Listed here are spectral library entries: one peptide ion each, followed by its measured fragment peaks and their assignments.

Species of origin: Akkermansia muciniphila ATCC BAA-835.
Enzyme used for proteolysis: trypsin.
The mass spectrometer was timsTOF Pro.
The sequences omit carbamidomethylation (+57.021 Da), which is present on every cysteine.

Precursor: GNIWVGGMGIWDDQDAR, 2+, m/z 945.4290
257.158 3 a3
257.165 2
262.152 1
283.137 2
285.159 6 b3
314.131 2
334.177 2
339.208 4
356.228 2
373.151 2
375.189 2
384.225 7
389.199 2
398.216 3
399.237 2 int. IWV
416.195 2
426.208 3
429.179 2
443.236 6 a4
446.212 2
447.186 2
453.244 2
471.233 33 b4
489.191 3
489.240 2 y4
490.237 2
525.283 4
531.237 3
542.247 2
542.304 10 a5
553.273 13 b5-17
570.301 36 b5
573.777 2
587.285 2
599.329 2 a6
600.323 2
604.268 4 y5
610.299 3 b6-17
616.309 1
627.314 4 b6
628.329 3
628.801 2
629.293 2
639.326 2
656.334 5
666.291 3
668.314 2
674.378 2
681.789 2
684.336 3 b7
685.272 2
686.324 2
690.345 3
700.282 2
700.390 2
710.822 1
719.288 6 y6
720.331 5
738.366 2
764.408 2
765.454 2
787.388 2
798.362 7 b8-17
804.500 2
811.376 2
827.875 3
833.438 5
844.401 1
851.839 2
855.384 3 b9-17
859.897 2 y15(2+)
863.914 2
875.409 3
891.415 2
893.438 2
899.800 2
905.368 17 y7
920.413 2
926.446 1
937.921 7
947.939 1
948.490 3
948.963 2
985.501 3 b10
986.476 2
1018.466 3 y8
1019.453 3
1075.477 6 y9
1077.489 3
1158.538 2
1207.514 2
1256.583 1
1320.570 5 y12
1539.696 4
1588.684 5 y14-17
1605.706 17 y14
1628.762 10
1871.841 10
1888.948 13
1889.853 100 parent
P(correct): 99%